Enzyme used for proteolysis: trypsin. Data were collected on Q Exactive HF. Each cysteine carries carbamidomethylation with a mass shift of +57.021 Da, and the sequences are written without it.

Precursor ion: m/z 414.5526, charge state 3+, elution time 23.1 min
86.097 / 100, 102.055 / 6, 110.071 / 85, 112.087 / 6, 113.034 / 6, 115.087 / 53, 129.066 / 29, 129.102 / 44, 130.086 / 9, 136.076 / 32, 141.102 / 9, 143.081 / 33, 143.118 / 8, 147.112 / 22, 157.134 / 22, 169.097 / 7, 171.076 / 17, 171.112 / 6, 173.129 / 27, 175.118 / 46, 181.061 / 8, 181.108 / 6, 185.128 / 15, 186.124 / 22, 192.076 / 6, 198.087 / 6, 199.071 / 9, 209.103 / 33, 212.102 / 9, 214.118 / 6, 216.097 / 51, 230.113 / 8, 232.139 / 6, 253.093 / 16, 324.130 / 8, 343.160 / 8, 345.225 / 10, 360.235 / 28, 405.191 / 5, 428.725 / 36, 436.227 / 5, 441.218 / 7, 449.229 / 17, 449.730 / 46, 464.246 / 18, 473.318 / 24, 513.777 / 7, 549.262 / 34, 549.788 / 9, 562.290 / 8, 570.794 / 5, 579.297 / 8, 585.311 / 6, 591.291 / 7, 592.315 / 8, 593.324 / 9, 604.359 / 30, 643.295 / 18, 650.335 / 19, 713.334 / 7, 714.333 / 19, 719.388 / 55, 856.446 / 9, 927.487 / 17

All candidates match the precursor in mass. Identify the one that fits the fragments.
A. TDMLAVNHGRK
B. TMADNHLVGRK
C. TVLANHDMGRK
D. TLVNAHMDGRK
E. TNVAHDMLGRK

Best fit: E
Count the b and y ions that match: 3 for A, 3 for B, 3 for C, 3 for D and 12 for E.

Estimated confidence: very strong, 99%
Fragment annotation:
147.112 y1
360.235 y3
473.318 y4
604.359 y5
719.388 y6
856.446 y7
428.725 y7^2
927.487 y8
464.246 y8^2
513.777 y9^2
570.794 y10^2
216.097 b2
129.102 y1-H2O
130.086 y1-NH3
562.290 y10-NH3^2
198.087 b2-H2O
199.071 b2-NH3
143.118 VA-CO internal
171.112 VA internal
181.108 AH-CO internal
186.124 NV-CO internal
209.103 AH internal
214.118 NV internal
253.093 HD internal
324.130 AHD internal
86.097 immonium L/I
110.071 immonium H
112.087 immonium R-NH3